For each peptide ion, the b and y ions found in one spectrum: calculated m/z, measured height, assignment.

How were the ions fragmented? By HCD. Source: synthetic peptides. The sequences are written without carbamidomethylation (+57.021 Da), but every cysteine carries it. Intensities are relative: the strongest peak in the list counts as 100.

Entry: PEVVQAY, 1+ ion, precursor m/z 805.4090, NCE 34
<peaks>
> 326.171 100 <b3>
> 227.103 56 <b2>
> 425.239 39 <b4>
> 553.298 22 <b5>
> 624.335 20 <b6>
> 381.177 10 <y3>
> 182.081 8 <y1>
> 480.245 5 <y4>
> 579.314 4 <y5>
</peaks>

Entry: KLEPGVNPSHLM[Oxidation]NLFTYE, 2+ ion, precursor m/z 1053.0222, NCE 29
<peaks>
> 773.906 100 <b14^2>
> 371.229 99 <b3>
> 847.440 81 <b15^2>
> 897.964 61 <b16^2>
> 717.364 51 <b13^2>
> 311.124 40 <y2>
> 738.414 40 <b7>
> 979.496 37 <b17^2>
> 624.372 33 <b6>
> 1172.642 22 <b11>
> 1059.558 18 <b10>
> 559.240 17 <y4>
> 412.171 16 <y3>
> 660.342 15 <b12^2>
> 242.186 14 <b2>
> 922.499 10 <b9>
> 1367.630 10 <y11>
> 867.911 8 <y15^2>
> 586.825 7 <b11^2>
> 672.324 7 <y5>
> 1319.678 7 <b12>
> 148.060 5 <y1>
> 530.283 5 <b10^2>
> 835.467 5 <b8>
> 1183.545 5 <y9>
> 1481.673 4 <y12>
> 468.282 3 <b4>
> 786.367 3 <y6>
> 932.433 3 <y16^2>
> 1046.486 3 <y8>
> 1433.721 3 <b13>
</peaks>

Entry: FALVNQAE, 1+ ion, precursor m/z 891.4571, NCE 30
<peaks>
> 332.197 100 <b3>
> 219.113 62 <b2>
> 461.199 27 <y4>
> 431.265 22 <b4>
> 545.308 15 <b5>
> 673.367 12 <b6>
> 744.404 9 <b7>
> 347.156 8 <y3>
> 560.267 7 <y5>
> 148.060 6 <y1>
</peaks>

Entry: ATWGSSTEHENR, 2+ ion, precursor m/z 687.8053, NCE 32
<peaks>
> 1016.439 100 <y9>
> 601.763 72 <y10^2>
> 959.418 37 <y8>
> 872.386 30 <y7>
> 1202.518 26 <y10>
> 555.263 25 <y4>
> 508.723 23 <y9^2>
> 652.287 19 <y11^2>
> 785.354 19 <y6>
> 289.162 17 <y2>
> 684.306 14 <y5>
> 480.212 12 <y8^2>
> 418.204 11 <y3>
> 173.092 9 <b2>
> 175.119 7 <y1>
> 436.696 4 <y7^2>
> 416.193 3 <b4>
> 957.406 2 <b9>
> 1086.449 2 <b10>
</peaks>

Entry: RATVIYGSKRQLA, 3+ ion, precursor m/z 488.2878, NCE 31
<peaks>
> 541.346 100 <b5>
> 428.262 88 <b4>
> 759.447 56 <y7>
> 922.510 38 <y8>
> 461.759 31 <y8^2>
> 380.227 19 <y7^2>
> 702.426 19 <y6>
> 487.299 12 <y4>
> 704.409 12 <b6>
> 329.193 6 <b3>
> 351.716 6 <y6^2>
> 615.394 6 <y5>
> 630.862 6 <b11^2>
> 761.430 6 <b7>
</peaks>

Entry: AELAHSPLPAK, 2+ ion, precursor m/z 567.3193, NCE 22
<peaks>
> 467.279 100 <y9^2>
> 315.203 86 <y3>
> 819.436 56 <b8>
> 612.372 55 <y6>
> 749.430 51 <y7>
> 820.468 40 <y8>
> 314.171 39 <b3>
> 522.267 36 <b5>
> 201.087 34 <b2>
> 609.299 28 <b6>
> 410.737 26 <y8^2>
> 147.113 25 <y1>
> 375.219 25 <y7^2>
> 525.340 24 <y5>
> 385.208 23 <b4>
> 987.526 20 <b10>
> 494.267 18 <b10^2>
> 531.801 15 <y10^2>
> 933.552 14 <y9>
> 458.748 8 <b9^2>
> 218.150 6 <y2>
> 410.222 2 <b8^2>
> 428.287 2 <y4>
> 916.489 2 <b9>
> 706.352 1 <b7>
</peaks>

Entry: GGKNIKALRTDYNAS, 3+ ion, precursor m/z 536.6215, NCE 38
<peaks>
> 577.836 100 <b11^2>
> 716.389 77 <b13^2>
> 106.050 70 <y1>
> 659.367 52 <b12^2>
> 357.188 49 <b4>
> 470.272 43 <b5>
> 243.145 29 <b3>
> 177.087 28 <y2>
> 335.206 6 <b7^2>
> 469.798 6 <b9^2>
> 115.050 5 <b2>
> 751.907 5 <b14^2>
> 598.367 4 <b6>
> 1154.664 4 <b11>
> 299.687 3 <b6^2>
> 669.404 3 <b7>
> 782.488 2 <b8>
> 1010.490 2 <y9>
> 520.322 1 <b10^2>
> 626.338 1 <y11^2>
> 938.589 1 <b9>
> 1317.727 1 <b12>
</peaks>